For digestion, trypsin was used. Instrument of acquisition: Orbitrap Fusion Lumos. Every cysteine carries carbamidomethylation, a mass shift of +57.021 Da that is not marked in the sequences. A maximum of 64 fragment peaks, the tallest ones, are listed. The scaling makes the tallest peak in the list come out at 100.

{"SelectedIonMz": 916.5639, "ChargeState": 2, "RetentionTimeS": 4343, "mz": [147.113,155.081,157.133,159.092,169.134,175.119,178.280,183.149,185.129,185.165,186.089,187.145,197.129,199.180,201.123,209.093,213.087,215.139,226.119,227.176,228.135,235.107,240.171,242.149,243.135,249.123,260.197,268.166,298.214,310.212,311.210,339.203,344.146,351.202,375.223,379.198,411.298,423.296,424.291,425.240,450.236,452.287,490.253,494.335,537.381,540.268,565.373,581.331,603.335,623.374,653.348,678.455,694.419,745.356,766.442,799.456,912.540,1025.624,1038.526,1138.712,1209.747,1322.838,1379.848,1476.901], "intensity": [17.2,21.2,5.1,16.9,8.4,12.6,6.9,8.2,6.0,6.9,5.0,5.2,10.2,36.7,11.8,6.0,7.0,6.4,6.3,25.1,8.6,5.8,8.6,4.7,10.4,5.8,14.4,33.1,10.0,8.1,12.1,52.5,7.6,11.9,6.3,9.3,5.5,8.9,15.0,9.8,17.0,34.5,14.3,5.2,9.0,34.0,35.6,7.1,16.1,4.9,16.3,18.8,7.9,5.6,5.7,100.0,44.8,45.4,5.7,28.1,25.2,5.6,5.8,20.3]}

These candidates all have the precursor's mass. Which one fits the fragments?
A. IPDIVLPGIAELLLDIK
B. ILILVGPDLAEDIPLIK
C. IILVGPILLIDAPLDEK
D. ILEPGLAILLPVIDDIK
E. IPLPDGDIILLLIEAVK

D: ILEPGLAILLPVIDDIK.

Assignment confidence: almost certain
What each peak is: y1 at 147.113, int. PG at 155.081, int. LA-CO at 157.133, int. PV-CO at 169.134, int. LA at 185.129, int. PV at 197.129, a2 at 199.180, int. LE-CO at 215.139, b2 at 227.176, int. GLA at 242.149, int. LE at 243.135, y2 at 260.197, int. PGL at 268.166, int. LAI at 298.214, int. LPV at 310.212, int. PGLA at 339.203, int. IDD at 344.146, y3 at 375.223, int. LAIL at 411.298, int. LLPV at 423.296, int. PVID at 425.240, int. PGLAI at 452.287, y4 at 490.253, int. PVIDD at 540.268, int. PGLAIL at 565.373, y5 at 603.335, b6 at 623.374, int. PVIDDI at 653.348, b7 at 694.419, y7 at 799.456, y8 at 912.540, y9 at 1025.624, y10 at 1138.712, y11 at 1209.747, y12 at 1322.838, y13 at 1379.848, y14 at 1476.901